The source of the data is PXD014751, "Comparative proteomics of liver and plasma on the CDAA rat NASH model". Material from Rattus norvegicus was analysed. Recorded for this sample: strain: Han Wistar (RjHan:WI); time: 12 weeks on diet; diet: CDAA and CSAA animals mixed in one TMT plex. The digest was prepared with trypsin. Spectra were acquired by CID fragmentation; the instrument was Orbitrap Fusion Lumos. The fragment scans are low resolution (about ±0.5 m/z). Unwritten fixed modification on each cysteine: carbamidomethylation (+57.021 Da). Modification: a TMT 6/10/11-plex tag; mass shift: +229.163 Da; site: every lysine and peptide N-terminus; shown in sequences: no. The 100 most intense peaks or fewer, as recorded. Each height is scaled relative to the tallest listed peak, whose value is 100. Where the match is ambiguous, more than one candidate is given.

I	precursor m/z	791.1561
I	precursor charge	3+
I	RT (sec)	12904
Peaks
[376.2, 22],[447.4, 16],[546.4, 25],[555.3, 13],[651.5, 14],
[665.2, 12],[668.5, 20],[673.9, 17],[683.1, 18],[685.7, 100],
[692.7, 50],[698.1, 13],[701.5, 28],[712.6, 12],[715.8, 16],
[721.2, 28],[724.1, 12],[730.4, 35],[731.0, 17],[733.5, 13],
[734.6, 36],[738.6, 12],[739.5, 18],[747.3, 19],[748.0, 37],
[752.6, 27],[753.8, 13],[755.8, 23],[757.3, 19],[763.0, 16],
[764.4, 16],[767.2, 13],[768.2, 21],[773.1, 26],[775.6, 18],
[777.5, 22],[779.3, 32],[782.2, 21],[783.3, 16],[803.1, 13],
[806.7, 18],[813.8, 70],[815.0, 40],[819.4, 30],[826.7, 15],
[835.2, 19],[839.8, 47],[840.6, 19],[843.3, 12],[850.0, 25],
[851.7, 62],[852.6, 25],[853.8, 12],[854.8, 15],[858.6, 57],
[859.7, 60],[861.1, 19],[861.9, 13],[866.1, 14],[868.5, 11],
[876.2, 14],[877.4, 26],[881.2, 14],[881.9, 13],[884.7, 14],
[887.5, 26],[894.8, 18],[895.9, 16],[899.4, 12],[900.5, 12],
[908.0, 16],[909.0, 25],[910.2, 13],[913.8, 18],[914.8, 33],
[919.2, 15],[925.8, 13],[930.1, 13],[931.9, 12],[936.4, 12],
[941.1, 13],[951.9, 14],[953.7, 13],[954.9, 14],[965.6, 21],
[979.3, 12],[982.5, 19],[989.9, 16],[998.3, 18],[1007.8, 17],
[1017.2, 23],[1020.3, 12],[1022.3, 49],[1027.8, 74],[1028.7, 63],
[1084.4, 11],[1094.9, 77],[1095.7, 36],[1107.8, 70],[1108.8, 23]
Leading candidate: VLLLEAGPKDLLMGSK [high]
Elemental formula: C100[13C]12H194N21[15N]3O28S
Theoretical neutral mass: 2370.4529 Da
Precursor mass error: -2.7 ppm
Cleavages seen: 10 of 15
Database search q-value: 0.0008
Source protein: Choline dehydrogenase, mitochondrial (Chdh, Q6UPE0)
Species: Rattus norvegicus
Residues the ladder does not order: E5-A6, P8-D10, M13-S15
What each peak is: 1022.3 [y(15)²⁺], 748.0 [b(10)²⁺], 752.6 [y(10)²⁺], 909.0 [y(13)²⁺], 376.2 [y(1)], 965.6 [y(14)²⁺], 668.5 [b(4)], 861.1 [b(12)²⁺], 764.4 [y(5)], 651.5 [y(4)], 555.3 [b(3)], 724.1 [y(9)²⁺], 868.5 [b(6)]